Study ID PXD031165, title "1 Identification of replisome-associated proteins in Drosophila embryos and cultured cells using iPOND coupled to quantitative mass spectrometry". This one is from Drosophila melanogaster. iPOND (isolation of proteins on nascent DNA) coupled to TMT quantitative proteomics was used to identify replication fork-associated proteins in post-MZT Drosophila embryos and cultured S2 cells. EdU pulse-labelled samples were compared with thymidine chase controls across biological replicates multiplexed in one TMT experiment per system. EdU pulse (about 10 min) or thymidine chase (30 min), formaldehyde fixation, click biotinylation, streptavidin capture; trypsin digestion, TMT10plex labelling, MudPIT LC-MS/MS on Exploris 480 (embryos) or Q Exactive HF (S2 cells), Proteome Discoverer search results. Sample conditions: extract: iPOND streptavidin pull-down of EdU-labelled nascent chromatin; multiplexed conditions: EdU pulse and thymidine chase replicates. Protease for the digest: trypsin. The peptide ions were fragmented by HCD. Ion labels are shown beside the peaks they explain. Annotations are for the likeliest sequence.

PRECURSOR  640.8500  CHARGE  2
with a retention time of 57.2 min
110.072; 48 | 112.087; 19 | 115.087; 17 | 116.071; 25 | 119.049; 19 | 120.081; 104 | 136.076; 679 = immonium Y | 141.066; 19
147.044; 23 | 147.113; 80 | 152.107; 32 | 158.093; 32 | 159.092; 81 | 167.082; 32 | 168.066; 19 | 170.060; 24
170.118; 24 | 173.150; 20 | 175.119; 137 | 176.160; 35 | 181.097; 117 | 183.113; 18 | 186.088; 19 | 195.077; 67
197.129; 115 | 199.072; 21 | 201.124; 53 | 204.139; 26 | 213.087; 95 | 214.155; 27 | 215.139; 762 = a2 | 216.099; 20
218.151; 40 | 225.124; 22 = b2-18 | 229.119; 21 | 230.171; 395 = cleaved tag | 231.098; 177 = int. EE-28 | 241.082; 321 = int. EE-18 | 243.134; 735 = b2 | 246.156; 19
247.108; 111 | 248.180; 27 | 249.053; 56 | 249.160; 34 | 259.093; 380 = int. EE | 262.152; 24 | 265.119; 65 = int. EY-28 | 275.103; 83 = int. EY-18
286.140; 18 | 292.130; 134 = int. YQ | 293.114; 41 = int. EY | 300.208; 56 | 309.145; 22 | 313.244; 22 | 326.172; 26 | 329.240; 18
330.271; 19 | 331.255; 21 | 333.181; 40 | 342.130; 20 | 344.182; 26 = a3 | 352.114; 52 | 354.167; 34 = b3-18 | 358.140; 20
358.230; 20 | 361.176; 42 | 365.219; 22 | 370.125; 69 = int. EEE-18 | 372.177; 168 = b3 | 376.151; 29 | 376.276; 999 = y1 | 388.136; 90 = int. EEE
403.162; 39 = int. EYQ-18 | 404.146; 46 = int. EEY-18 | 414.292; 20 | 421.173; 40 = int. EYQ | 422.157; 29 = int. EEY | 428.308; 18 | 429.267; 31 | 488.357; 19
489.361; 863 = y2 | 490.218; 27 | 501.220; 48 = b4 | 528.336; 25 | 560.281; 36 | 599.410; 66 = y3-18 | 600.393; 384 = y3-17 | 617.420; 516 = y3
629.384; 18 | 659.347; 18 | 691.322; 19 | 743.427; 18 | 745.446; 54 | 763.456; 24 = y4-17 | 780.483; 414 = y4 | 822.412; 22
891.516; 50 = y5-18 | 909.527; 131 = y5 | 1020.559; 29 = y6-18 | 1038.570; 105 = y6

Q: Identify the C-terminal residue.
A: K (lysine).

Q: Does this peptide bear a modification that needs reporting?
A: Yes, this peptide has a TMT 6/10/11-plex tag on K8.

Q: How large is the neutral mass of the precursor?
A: (m/z − 1.00728) × 2 = 1279.685 Da.

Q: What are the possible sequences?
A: {"LEEEYQLK(+229.16)": "99%"}

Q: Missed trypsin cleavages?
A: There are none.